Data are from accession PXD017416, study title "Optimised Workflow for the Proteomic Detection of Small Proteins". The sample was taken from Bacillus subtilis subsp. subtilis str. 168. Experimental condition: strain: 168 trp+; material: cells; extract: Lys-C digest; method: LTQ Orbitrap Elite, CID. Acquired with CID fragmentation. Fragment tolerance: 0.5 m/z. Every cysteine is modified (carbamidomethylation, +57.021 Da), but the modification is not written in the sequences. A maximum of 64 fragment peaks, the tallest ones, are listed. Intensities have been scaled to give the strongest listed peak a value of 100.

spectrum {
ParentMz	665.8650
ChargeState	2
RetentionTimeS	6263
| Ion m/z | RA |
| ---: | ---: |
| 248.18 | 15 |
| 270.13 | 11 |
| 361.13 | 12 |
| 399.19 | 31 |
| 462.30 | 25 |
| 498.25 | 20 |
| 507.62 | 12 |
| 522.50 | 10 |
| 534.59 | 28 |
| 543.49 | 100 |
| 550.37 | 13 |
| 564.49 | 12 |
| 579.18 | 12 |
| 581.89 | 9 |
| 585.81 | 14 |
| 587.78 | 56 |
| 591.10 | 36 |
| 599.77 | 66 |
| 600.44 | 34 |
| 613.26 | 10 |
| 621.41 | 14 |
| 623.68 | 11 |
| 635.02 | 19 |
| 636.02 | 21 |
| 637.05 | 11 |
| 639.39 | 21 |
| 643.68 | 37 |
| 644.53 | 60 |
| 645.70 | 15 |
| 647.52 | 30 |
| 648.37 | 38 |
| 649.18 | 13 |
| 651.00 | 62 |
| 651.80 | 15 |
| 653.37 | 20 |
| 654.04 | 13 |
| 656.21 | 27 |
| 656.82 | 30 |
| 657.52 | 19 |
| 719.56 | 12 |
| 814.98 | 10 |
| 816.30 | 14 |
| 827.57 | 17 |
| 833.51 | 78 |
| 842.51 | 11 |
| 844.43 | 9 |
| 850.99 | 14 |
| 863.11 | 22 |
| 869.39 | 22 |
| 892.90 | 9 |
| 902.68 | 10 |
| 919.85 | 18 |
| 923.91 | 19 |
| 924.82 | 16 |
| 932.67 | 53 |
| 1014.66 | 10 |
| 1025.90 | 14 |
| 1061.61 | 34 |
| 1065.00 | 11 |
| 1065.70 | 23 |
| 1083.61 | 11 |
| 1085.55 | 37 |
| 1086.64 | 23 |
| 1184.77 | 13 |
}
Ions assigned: 248.18 [y2], 270.13 [b2], 361.13 [y3], 399.19 [b3], 462.30 [y4], 498.25 [b4], 587.78 [y10²⁺], 591.10 [y5], 656.82 [prec-H2O²⁺], 719.56 [y6], 833.51 [y7], 869.39 [b7], 932.67 [y8], 1061.61 [y9], 1065.70 [b9-H2O], 1083.61 [b9], 1184.77 [b10]
Candidates, best first: {"(+43.01)-LLEVNQETITK": 0.85, "other": 0.15}
Molecular formula: C57H99N15O21
Share of listed intensity explained: 32%
Backbone bonds with an ion: 10 of 10
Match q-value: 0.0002
Protein's organism: Bacillus subtilis